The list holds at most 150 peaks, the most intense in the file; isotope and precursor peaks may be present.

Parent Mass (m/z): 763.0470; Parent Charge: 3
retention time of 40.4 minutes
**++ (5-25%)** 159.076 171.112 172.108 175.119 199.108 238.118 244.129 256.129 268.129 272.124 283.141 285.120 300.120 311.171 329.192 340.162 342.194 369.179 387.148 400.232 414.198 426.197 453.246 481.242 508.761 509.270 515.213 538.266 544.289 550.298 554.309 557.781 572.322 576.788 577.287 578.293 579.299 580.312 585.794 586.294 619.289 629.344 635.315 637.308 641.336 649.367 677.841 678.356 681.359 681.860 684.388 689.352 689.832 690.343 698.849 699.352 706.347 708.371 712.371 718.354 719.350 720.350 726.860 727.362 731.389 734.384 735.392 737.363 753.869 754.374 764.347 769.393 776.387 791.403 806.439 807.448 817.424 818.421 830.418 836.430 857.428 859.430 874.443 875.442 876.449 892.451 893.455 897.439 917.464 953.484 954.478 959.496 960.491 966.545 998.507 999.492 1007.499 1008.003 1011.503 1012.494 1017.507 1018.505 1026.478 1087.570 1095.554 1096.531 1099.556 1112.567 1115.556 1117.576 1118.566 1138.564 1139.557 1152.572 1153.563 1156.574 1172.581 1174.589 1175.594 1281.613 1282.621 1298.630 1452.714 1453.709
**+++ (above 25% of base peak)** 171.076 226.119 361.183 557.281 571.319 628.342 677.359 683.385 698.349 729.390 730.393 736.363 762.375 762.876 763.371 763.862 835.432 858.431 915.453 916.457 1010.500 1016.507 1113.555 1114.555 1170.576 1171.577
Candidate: TGPP[+15.9949]GPGGVVGPQGPTGETGPIGER (confidence 70%); alternatively TGPPGP[+15.9949]GGVVGPQGPTGETGPIGER (confidence 5%); alternatively something else (confidence 25%)
The fragments leave the site open.
Fragment ions for the first candidate:
mz,ion
175.119,y1 +R
361.183,y3 +GE
571.319,y5 +PI
628.342,y6 +G
729.390,y7 +T
858.431,y8 +E
915.453,y9 +G
1016.507,y10 +T
508.761,y10^2
1113.555,y11 +P
557.281,y11^2
1170.576,y12 +G
585.794,y12^2
1298.630,y13 +Q
698.349,y14^2 +P
1452.714,y15 +G
726.860,y15^2
776.387,y16^2 +V
159.076,b2 +TG
256.129,b3 +P
369.179,b4 +P[+15.9949]
426.197,b5 +G
736.363,b9
835.432,b10 +V
892.451,b11 +G
1117.576,b13 +PQ
1174.589,b14 +G
712.371,y7-NH3
897.439,y9-H2O
1095.554,y11-H2O
1096.531,y11-NH3
1152.572,y12-H2O
576.788,y12-H2O^2
1281.613,y13-NH3
689.352,y14-H2O^2
689.832,y14-NH3^2
1007.499,y22-H2O^2
238.118,b3-H2O
619.289,b8-H2O
718.354,b9-H2O
817.424,b10-H2O
874.443,b11-H2O
1099.556,b13-H2O
1156.574,b14-H2O
708.371,a9
171.076,int(P[+15.9949]G)
171.112,int(IG)
199.108,int(PT)
226.119,int(PQ)
268.129,int(GPP[+15.9949])
283.141,int(GPQ)
311.171,int(PGGV)
340.162,int(GPQG)
481.242,int(PQGPT)
538.266,int(PQGPTG)
557.781,y11^2 M+1
572.322,y5 M+1
577.287,y12-H2O^2 M+1
586.294,y12^2 M+1
629.344,y6 M+1
698.849,y14^2 M+1
699.352,y14^2 M+2
727.362,y15^2 M+1
730.393,y7 M+1
737.363,b9 M+1
818.421,b10-H2O M+1
836.430,b10 M+1
859.430,y8 M+1
875.442,b11-H2O M+1
876.449,b11-H2O M+2
893.455,b11 M+1
916.457,y9 M+1
917.464,y9 M+2
1008.003,y22-H2O^2 M+1
1017.507,y10 M+1
1018.505,y10 M+2
1114.555,y11 M+1
1115.556,y11 M+2
1171.577,y12 M+1
1172.581,y12 M+2
1175.594,b14 M+1
1282.621,y13-NH3 M+1
1453.709,y15 M+1

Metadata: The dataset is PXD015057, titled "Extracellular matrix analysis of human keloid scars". The biological material was derived from Homo sapiens. Sample conditions: material: dermis (de-epithelialized skin); extract: 4 M guanidine hydrochloride (integral ECM fraction). Protein cleavage by trypsin. What were the spectra measured on? Q Exactive.